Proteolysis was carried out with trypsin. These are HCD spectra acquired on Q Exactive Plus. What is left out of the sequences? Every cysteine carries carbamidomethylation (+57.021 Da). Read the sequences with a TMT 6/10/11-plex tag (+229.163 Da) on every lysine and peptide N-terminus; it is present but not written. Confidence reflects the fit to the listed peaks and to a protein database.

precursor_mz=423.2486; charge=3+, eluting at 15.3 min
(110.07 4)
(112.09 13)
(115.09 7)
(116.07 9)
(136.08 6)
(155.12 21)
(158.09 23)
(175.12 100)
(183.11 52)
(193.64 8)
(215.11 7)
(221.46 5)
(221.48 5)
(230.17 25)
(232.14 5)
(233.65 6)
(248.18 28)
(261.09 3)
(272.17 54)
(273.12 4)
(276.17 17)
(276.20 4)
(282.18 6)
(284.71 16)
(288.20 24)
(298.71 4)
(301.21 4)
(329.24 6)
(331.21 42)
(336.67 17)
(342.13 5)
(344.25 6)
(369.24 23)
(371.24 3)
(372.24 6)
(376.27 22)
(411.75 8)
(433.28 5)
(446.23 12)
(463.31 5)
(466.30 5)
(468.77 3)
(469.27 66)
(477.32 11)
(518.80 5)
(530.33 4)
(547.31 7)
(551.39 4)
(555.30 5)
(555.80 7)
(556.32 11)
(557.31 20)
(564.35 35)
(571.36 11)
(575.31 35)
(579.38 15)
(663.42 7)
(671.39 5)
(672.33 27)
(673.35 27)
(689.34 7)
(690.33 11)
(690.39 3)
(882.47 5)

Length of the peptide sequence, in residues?
9 residues in total.

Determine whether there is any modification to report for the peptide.
No, none to report.

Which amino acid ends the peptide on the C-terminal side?
Arginine (R).

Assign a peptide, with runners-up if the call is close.
RPLPEDVGR (firm)

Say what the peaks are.
- Imm-R-NH3, 112.09
- y1-NH3+, 158.09
- y1+, 175.12
- b1++, 193.64
- y2-NH3+, 215.11
- cleaved tag, 230.17
- y2+, 232.14
- b2-NH3++, 233.65
- b3++, 298.71
- y3+, 331.21
- y6++, 336.67
- internal PED, 342.13
- b5++, 411.75
- y4+, 446.23
- b2-NH3+, 466.30
- b6++, 469.27
- b7++, 518.80
- b8++, 547.31
- b3-NH3+, 579.38
- y6+, 672.33
- y8+, 882.47

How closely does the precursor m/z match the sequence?
The computed m/z is 423.2489; the error is therefore -0.6 ppm.